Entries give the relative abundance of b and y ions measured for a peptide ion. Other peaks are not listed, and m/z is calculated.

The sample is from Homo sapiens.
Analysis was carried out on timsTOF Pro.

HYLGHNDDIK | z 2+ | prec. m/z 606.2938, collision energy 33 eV
260.1969 93 y2
301.1295 68 b2
604.2937 65 y5
722.3369 38 b6
741.3526 100 y6
798.3741 64 y7
911.4581 58 y8
952.3907 18 b8
1074.5215 37 y9

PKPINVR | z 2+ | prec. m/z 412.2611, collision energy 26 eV
274.1874 12 y2
388.2303 29 y3
501.3144 12 y4
598.3671 100 y5
726.4621 36 y6

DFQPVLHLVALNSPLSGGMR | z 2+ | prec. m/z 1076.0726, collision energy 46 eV
391.1612 54 b3
700.3665 53 b6
717.3712 92 y7
837.4254 59 b7
918.4462 100 y9
950.5094 45 b8
1031.5303 58 y10
1102.5674 44 y11
1201.6357 19 y12
1314.7198 64 y13
1434.7739 35 b13

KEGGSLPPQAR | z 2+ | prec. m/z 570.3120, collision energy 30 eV
459.2198 91 b5
568.3202 91 y5
572.3038 82 b6
681.4042 83 y6
882.4792 100 y9
1011.5218 74 y10

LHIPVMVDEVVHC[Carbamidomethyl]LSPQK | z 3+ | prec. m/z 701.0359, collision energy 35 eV
364.2343 64 b3
732.3709 62 y6
771.3762 46 y13 2+
869.4298 98 y7
869.4368 100 y15 2+
968.4982 48 y8
1311.6361 31 y11